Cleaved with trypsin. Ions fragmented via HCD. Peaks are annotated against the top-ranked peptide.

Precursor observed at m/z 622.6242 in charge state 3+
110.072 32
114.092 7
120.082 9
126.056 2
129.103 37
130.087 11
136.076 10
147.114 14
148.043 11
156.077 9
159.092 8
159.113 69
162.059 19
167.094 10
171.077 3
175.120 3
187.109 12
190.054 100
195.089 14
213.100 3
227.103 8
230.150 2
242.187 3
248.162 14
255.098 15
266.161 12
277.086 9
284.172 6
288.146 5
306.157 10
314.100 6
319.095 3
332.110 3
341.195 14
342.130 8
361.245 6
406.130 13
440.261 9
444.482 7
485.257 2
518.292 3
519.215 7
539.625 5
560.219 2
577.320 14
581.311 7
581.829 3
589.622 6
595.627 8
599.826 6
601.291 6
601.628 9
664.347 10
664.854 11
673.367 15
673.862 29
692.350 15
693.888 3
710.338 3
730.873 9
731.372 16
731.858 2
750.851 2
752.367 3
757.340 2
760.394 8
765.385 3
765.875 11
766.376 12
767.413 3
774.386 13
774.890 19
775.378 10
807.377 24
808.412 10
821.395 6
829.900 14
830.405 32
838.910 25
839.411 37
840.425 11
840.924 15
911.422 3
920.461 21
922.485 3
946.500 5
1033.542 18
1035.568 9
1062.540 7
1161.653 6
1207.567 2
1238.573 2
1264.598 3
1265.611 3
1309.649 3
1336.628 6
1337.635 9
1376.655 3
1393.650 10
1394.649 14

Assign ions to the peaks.
110.072: H immonium
120.082: F immonium
129.103: y1-H2O
130.087: y1-NH3
136.076: Y immonium
147.114: y1
162.059: a1
190.054: b1
255.098: b2-CH4SO
266.161: y2-H2O
284.172: y2
314.100: ESD-H2O internal
319.095: b2
332.110: ESD internal
341.195: y3
342.130: b3-CH4SO
406.130: b3
440.261: y4
518.292: y8++
599.826: y9++
601.291: p-CH4SO+++
601.628: p-CH4SO+++ M+1
664.854: y10-NH3++
673.367: y10++
730.873: y11++
765.385: y12-H2O++
765.875: y12-NH3++
766.376: y12-NH3++ M+1
774.386: y12++
774.890: y12++ M+1
829.900: y13-H2O++
830.405: y13-NH3++
838.910: y13++
839.411: y13++ M+1
922.485: y7
1035.568: y8

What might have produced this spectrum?
[+42.0106]-M[+15.9949]ESDFYLRYYVGHK
Confidence in the match: almost certain

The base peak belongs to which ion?
The peak at m/z 190.054 belongs to b1, i.e. the first residue (M), charge 1+.

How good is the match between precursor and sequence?
Taking 622.6224 as the calculated m/z, the error equals +2.9 ppm.

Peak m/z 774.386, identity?
The ion observed at m/z 774.386 is y12++. It represents the last 12 residues (SDFYLRYYVGHK), charge 2+.

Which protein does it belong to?
Protein mago nashi homolog (MAGOH, P61326), residues 1 to 14.